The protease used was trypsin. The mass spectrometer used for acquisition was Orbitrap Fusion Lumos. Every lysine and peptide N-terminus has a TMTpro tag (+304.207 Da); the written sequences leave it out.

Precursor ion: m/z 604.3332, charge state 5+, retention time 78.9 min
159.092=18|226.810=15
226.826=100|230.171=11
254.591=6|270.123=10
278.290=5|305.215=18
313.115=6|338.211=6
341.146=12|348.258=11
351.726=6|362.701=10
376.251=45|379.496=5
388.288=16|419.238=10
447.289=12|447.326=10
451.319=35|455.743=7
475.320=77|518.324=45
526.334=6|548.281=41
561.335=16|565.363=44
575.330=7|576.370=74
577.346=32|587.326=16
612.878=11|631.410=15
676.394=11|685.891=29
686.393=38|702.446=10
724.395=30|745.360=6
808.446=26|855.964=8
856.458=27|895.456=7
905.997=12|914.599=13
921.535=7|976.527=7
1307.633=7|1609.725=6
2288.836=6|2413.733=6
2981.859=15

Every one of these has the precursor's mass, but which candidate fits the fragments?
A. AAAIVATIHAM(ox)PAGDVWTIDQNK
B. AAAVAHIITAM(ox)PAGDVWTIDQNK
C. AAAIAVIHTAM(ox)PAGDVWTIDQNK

C, sequence AAAIAVIHTAM(ox)PAGDVWTIDQNK. Number of matched b and y ions: 10 for A, 10 for B and 13 for C.

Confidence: very high
Ion assignments: y1 at 451.319, y2 at 565.363, y4 at 808.446, y5 at 921.535, b1 at 376.251, b2 at 447.289, b3 at 518.324, b4 at 631.410, b5 at 702.446, b7 at 914.599, b8^2+ at 526.334, b11^2+ at 685.891, b15^2+ at 855.964, y3-17 at 676.394, a1 at 348.258, int. PAGD at 341.146, W immonium at 159.092, cleaved tag at 305.215, b11^2+ iso1 at 686.393